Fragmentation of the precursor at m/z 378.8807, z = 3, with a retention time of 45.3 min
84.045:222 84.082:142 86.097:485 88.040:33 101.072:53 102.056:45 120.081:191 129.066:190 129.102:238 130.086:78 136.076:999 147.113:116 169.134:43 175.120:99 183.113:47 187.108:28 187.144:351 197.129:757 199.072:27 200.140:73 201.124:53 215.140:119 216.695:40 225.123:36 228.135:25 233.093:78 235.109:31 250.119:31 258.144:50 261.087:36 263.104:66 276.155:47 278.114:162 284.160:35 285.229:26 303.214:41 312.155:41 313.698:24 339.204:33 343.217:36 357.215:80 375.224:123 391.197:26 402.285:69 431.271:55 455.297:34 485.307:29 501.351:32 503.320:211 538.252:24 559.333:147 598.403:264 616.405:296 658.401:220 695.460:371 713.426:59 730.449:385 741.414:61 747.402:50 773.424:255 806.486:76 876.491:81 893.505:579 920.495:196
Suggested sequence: TLFDVQQKR
Posterior probability: 99%
Elemental formula: C50H83N15O15 | Mass error: +0.8 ppm | Explained intensity: 38% | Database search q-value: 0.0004 | Organism: Homo sapiens | Order not shown by the fragments: T1-L2
Fragment assignments: 84.045 = Imm-Q-NH3, 84.082 = Imm-K-NH3, 86.097 = Imm-L/I, 88.040 = Imm-D, 101.072 = Imm-Q, 120.081 = Imm-F, 175.120 = y1, 187.144 = a2, 197.129 = b2-H2O, 215.140 = b2, 303.214 = y2, 431.271 = y3, 559.333 = y4, 658.401 = y5, 773.424 = y6, 920.495 = y7

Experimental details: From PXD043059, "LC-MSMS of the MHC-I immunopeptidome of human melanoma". Sample organism: Homo sapiens. Recorded for this sample: extract: MHC class I immunoprecipitated peptides. There was no protease digestion in this experiment. Data acquired on orbitrap.